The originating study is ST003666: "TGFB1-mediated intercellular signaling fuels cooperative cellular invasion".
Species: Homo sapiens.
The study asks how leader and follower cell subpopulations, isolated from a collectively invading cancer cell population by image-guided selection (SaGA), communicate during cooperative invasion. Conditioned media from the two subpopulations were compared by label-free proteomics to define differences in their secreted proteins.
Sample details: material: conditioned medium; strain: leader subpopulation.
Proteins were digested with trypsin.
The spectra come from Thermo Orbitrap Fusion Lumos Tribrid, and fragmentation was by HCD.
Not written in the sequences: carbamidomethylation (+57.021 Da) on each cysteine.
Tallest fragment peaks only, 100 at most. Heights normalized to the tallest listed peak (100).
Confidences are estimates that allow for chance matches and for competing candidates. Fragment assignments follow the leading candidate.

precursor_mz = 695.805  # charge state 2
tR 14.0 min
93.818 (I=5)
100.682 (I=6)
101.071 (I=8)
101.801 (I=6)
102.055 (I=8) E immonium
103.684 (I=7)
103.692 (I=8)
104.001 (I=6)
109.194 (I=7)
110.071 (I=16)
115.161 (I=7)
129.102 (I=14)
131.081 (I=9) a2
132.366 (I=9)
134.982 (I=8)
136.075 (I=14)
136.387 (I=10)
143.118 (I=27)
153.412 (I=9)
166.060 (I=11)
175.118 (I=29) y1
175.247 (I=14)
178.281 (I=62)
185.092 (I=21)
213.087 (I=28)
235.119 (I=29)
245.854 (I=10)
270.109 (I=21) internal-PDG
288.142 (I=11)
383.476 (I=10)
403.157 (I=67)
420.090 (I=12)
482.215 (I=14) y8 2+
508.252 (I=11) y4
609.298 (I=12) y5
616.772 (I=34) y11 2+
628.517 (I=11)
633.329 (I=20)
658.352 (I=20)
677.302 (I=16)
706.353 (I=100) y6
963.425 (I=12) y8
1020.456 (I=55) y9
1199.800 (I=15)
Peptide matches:
* SAPDGPCPTGFER - 0.99
Elemental formula: C58H87N17O21S
Matched intensity: 37%
Backbone bonds with an ion: 7 of 12
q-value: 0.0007
From protein: Latent-transforming growth factor beta-binding protein 4 (LTBP4, Q8N2S1)
Location: 338-350
Protein's organism: Homo sapiens
Measured neutral mass: 1389.595 Da
Residues the ladder does not order: S1-A2, P3-D4, P6-C7, G10-E12